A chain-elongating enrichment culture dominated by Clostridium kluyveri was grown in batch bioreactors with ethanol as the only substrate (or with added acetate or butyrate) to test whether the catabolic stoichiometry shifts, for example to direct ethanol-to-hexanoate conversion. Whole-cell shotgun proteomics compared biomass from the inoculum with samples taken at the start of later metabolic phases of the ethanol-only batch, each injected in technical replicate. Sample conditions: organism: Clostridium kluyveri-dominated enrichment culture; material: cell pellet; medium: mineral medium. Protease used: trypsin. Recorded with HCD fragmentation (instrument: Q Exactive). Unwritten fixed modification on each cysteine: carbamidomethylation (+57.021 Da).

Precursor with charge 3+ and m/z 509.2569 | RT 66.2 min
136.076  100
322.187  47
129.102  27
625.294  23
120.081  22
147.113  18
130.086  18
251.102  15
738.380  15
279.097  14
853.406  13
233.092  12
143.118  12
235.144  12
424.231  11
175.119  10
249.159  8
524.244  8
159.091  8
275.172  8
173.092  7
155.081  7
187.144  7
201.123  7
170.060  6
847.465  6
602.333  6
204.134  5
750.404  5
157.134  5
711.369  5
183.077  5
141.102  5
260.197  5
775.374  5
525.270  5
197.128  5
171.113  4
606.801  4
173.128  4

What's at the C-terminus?
Lysine [K].

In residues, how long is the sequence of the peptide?
Number of residues: 13.

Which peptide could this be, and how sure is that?
#1 EAIYSDACKDILK (confidence 99%)

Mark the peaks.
{"129.102": "y1-H2O", "130.086": "y1-NH3", "136.076": "Imm-Y", "147.113": "y1", "173.092": "a2", "183.077": "b2-H2O", "187.144": "y3++", "260.197": "y2", "525.270": "y9++", "606.801": "y10++", "847.465": "y7"}